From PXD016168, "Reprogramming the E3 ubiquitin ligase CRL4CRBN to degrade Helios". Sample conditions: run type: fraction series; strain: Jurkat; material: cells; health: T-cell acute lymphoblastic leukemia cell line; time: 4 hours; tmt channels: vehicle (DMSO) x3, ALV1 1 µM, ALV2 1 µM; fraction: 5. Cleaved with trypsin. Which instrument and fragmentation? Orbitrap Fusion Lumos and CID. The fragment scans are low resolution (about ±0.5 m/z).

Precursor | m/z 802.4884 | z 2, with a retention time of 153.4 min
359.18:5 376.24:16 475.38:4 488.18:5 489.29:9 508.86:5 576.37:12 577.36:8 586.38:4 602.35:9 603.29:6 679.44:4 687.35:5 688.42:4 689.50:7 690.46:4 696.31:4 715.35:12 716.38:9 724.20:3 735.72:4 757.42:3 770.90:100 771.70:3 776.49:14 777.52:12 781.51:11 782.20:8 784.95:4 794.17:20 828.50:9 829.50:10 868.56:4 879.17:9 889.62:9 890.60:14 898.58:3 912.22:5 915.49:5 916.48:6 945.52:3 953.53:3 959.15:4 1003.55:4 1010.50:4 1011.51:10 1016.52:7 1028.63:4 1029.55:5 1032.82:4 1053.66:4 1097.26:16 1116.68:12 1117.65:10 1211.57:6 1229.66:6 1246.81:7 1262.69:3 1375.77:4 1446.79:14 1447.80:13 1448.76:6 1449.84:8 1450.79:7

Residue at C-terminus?
Lysine, symbol K.

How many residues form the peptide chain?
The peptide has 10 residues.

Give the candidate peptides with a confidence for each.
[TMT6plex]-EENILSLSLK[TMT6plex] (prob. 0.99)

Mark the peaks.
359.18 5 b1
376.24 16 y1
475.38 4 ?
488.18 5 b2
489.29 9 y2
508.86 5 ?
576.37 12 y3
577.36 8 ?
586.38 4 ?
602.35 9 b3
603.29 6 ?
679.44 4 ?
687.35 5 a4
688.42 4 ?
689.50 7 y4
690.46 4 y4 iso1
696.31 4 ?
715.35 12 b4
716.38 9 ?
724.20 3 ?
735.72 4 ?
757.42 3 ?
770.90 100 ?
771.70 3 ?
776.49 14 y5
777.52 12 ?
781.51 11 ?
782.20 8 ?
784.95 4 ?
794.17 20 ?
828.50 9 b5
829.50 10 ?
868.56 4 ?
879.17 9 ?
889.62 9 y6
890.60 14 ?
898.58 3 b6-NH3
912.22 5 ?
915.49 5 b6
916.48 6 ?
945.52 3 ?
953.53 3 ?
959.15 4 ?
1003.55 4 ?
1010.50 4 b7-H2O
1011.51 10 b7-NH3
1016.52 7 ?
1028.63 4 b7
1029.55 5 ?
1032.82 4 ?
1053.66 4 ?
1097.26 16 ?
1116.68 12 y8
1117.65 10 y8 iso1
1211.57 6 b9-NH3
1229.66 6 ?
1246.81 7 ?
1262.69 3 ?
1375.77 4 ?
1446.79 14 ?
1447.80 13 ?
1448.76 6 ?
1449.84 8 ?
1450.79 7 ?

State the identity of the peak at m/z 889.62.
The peak at m/z 889.62 comes from y6, that is, the last 6 residues (LSLSLK), charge 1+.

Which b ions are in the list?
b1, b2, b3, b4, b5, b6 and b7.

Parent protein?
NEDD4-binding protein 2 (N4BP2, Q86UW6), residues 619 to 628.